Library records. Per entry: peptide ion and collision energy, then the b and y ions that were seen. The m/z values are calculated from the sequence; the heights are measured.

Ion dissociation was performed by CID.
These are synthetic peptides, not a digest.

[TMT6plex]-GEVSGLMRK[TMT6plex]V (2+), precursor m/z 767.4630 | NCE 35
> 287.192 / 80 = b1
> 416.234 / 480 = b2
> 438.289 / 20 = y5^2
> 466.799 / 20 = y6^2
> 475.344 / 240 = y2
> 510.315 / 70 = y7^2
> 515.303 / 230 = b3
> 530.295 / 130 = b8^2
> 559.849 / 620 = y8^2
> 602.335 / 200 = b4
> 624.371 / 90 = y9^2
> 631.445 / 120 = y3
> 659.356 / 450 = b5
> 708.924 / 1000 = b9^2
> 762.486 / 110 = y4
> 772.440 / 100 = b6
> 875.570 / 40 = y5
> 903.481 / 140 = b7
> 932.591 / 230 = y6
> 1019.623 / 310 = y7
> 1059.582 / 220 = b8
> 1118.692 / 370 = y8
> 1247.734 / 90 = y9

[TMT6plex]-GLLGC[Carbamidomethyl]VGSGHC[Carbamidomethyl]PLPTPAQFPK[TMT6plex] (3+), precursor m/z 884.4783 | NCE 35
> 287.192 / 15 = b1
> 310.702 / 15 = y3^2
> 376.276 / 191 = y1
> 400.276 / 44 = b2
> 458.776 / 177 = y6^2
> 473.328 / 427 = y2
> 509.300 / 29 = y7^2
> 513.360 / 88 = b3
> 557.827 / 118 = y8^2
> 570.381 / 515 = b4
> 584.311 / 294 = b10^2
> 614.369 / 59 = y9^2
> 620.397 / 235 = y3
> 662.895 / 103 = y10^2
> 664.326 / 912 = b11^2
> 712.852 / 132 = b12^2
> 730.412 / 147 = b5
> 742.910 / 206 = y11^2
> 748.456 / 118 = y4
> 769.394 / 1000 = b13^2
> 811.440 / 118 = y12^2
> 817.921 / 74 = b14^2
> 819.493 / 147 = y5
> 829.480 / 147 = b6
> 839.951 / 221 = y13^2
> 868.445 / 177 = b15^2
> 886.502 / 29 = b7
> 911.977 / 103 = y15^2
> 916.545 / 574 = y6
> 952.490 / 118 = b17^2
> 961.511 / 44 = y16^2
> 973.534 / 147 = b8
> 1016.519 / 147 = b18^2
> 1017.593 / 103 = y7
> 1030.555 / 206 = b9
> 1041.527 / 221 = y17^2
> 1070.037 / 59 = y18^2
> 1090.053 / 206 = b19^2
> 1114.646 / 824 = y8
> 1126.579 / 59 = y19^2
> 1138.579 / 279 = b20^2
> 1167.614 / 206 = b10
> 1183.122 / 44 = y20^2
> 1227.730 / 44 = y9
> 1324.783 / 427 = y10
> 1327.645 / 162 = b11
> 1424.698 / 29 = b12
> 1484.813 / 29 = y11
> 1537.782 / 118 = b13

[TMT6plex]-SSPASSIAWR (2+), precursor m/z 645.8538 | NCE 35
> 316.679 / 20 = y5^2
> 317.202 / 290 = b1
> 361.198 / 50 = y2
> 404.234 / 410 = b2
> 432.235 / 80 = y3
> 487.756 / 10 = y9^2
> 501.287 / 10 = b3
> 545.319 / 80 = y4
> 572.324 / 160 = b4
> 659.356 / 120 = b5
> 719.383 / 120 = y6
> 746.388 / 440 = b6
> 790.421 / 70 = y7
> 859.472 / 460 = b7
> 887.473 / 940 = y8
> 930.509 / 1000 = b8
> 974.505 / 460 = y9
> 1116.589 / 240 = b9

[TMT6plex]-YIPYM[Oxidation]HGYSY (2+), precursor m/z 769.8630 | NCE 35
> 269.113 / 31 = y2
> 393.234 / 156 = b1
> 506.318 / 438 = b2
> 525.768 / 156 = b6^2
> 554.278 / 781 = b7^2
> 603.370 / 219 = b3
> 626.257 / 219 = y5
> 635.810 / 1000 = b8^2
> 679.326 / 1000 = b9^2
> 913.469 / 312 = b5
> 1033.408 / 219 = y8
> 1050.528 / 125 = b6
> 1146.492 / 31 = y9

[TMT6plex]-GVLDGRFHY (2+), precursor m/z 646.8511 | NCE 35
> 287.192 / 30 = b1
> 319.140 / 50 = y2
> 386.260 / 70 = b2
> 397.683 / 20 = y6^2
> 414.250 / 100 = b6^2
> 466.208 / 50 = y3
> 487.785 / 60 = b7^2
> 499.344 / 110 = b3
> 556.314 / 780 = b8^2
> 614.371 / 1000 = b4
> 622.310 / 10 = y4
> 671.393 / 10 = b5
> 679.331 / 760 = y5
> 794.358 / 60 = y6
> 827.494 / 40 = b6
> 907.442 / 60 = y7
> 974.562 / 50 = b7
> 1006.510 / 10 = y8

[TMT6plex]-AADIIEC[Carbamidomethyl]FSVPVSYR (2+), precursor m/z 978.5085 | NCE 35
> 301.207 / 90 = b1
> 338.182 / 20 = y2
> 372.244 / 110 = b2
> 425.214 / 50 = y3
> 477.756 / 20 = y8^2
> 487.271 / 1000 = b3
> 524.283 / 30 = y4
> 557.771 / 10 = y9^2
> 600.355 / 380 = b4
> 621.336 / 780 = y5
> 622.292 / 140 = y10^2
> 713.440 / 300 = b5
> 720.404 / 140 = y6
> 735.376 / 20 = y12^2
> 792.890 / 20 = y13^2
> 807.436 / 180 = y7
> 828.409 / 30 = y14^2
> 842.482 / 410 = b6
> 954.504 / 180 = y8
> 1002.513 / 150 = b7
> 1114.535 / 390 = y9
> 1149.581 / 150 = b8
> 1236.613 / 210 = b9
> 1243.578 / 460 = y10
> 1335.682 / 260 = b10
> 1356.662 / 420 = y11
> 1432.734 / 30 = b11
> 1469.746 / 940 = y12
> 1531.803 / 60 = b12
> 1584.773 / 160 = y13
> 1618.835 / 20 = b13
> 1655.810 / 180 = y14
> 1781.898 / 60 = b14